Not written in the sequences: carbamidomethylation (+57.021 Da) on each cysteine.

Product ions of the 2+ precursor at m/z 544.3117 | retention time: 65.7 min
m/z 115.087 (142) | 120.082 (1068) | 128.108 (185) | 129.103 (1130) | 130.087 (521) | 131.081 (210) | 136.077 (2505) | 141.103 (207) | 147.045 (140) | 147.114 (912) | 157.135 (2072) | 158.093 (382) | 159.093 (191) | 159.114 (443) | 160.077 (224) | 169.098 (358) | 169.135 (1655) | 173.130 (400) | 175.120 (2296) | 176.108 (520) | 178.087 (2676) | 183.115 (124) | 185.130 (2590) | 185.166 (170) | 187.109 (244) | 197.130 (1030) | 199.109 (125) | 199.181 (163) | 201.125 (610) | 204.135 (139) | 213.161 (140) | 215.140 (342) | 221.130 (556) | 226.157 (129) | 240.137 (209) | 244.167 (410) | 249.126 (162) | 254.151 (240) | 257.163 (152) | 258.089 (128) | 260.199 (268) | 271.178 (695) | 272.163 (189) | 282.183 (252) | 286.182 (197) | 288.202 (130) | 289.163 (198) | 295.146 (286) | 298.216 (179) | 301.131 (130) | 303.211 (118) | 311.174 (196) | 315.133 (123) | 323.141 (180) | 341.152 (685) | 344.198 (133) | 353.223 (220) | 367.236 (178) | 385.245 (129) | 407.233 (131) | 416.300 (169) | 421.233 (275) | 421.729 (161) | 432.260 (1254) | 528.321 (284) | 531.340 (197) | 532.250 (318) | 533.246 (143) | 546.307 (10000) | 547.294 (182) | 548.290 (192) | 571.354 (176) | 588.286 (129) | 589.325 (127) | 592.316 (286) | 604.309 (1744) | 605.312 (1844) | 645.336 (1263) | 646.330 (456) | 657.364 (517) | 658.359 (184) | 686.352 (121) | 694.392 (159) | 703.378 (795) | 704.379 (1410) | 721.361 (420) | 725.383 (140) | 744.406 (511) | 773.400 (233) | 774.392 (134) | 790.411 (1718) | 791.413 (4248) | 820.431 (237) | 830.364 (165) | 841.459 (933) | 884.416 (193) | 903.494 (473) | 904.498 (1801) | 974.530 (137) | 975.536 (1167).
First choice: IAISVGDGTVR - firm, 99%
Elemental formula: C46H82N14O16
Cleavages seen: 7 of 10
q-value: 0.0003
Species: Bombyx mori
Neutral mass: 1086.609 Da
Order taken from the database: G6-D7, G8-V10
Fragment matches: {"b2": 185.13, "y1": 175.12, "a2": 157.14, "y6": 604.31, "y8": 790.41, "y4": 432.26, "y7": 703.38, "y9": 903.49, "y1-NH3": 158.09, "int(AIS-H2O)": 254.15, "int(AIS)": 272.16, "b3": 298.22, "b4-H2O": 367.24, "y2-NH3": 257.16, "y10": 974.53, "b4": 385.25, "y7-NH3": 686.35}

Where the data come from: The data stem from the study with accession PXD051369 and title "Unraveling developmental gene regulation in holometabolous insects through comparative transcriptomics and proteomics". The origin of the sample is Bombyx mori. Experimental condition: material: whole animal; time: egg, freshly laid (white); stage: egg. Cleaved with trypsin. Instrument and fragmentation method: Orbitrap Exploris 480, HCD.